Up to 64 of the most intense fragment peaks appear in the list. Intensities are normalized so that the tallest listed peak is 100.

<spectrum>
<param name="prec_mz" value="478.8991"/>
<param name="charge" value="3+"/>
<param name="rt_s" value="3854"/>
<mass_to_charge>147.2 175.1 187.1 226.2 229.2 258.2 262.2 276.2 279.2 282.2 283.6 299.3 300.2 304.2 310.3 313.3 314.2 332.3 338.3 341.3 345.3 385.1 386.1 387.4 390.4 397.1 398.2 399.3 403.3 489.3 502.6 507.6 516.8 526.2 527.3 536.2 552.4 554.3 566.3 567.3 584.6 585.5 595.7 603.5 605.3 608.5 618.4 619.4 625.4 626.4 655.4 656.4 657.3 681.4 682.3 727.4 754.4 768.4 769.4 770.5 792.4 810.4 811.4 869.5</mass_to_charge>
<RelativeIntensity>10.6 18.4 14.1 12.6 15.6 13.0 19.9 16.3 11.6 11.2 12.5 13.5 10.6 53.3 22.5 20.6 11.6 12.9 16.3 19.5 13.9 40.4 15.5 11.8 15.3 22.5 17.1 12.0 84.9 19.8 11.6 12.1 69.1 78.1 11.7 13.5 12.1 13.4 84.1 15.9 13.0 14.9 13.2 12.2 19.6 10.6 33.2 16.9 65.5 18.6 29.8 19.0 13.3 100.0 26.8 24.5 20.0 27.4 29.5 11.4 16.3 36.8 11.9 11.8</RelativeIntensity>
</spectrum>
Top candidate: KGGPGEVEDYVER (confident)
Modified residues: none | Calculated monoisotopic mass: 1433.6787 Da | Precursor error: -2.2 ppm | From protein: Motility protein B (motB, Q6URI0) | Precursor neutral mass: 1433.675 Da
Peak identities: y1 at 175.1; b3-17 at 226.2; y2 at 304.2; b7^2+ at 313.3; y5^2+ at 341.3; y3 at 403.3; b10^2+ at 516.8; b6 at 526.2; b6 isotope at 527.3; y4 at 566.3; y4 isotope at 567.3; b7 or y11^2+ at 625.4; y5 at 681.4; y5 isotope at 682.3; b8 at 754.4; y6 at 810.4; y6 isotope at 811.4; b9 at 869.5

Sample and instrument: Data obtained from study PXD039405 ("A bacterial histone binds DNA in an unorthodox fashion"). The peptides come from proteins digested with trypsin. For these spectra the fragmentation method was CID. Low-resolution MS/MS; allow 0.5 m/z on fragment masses.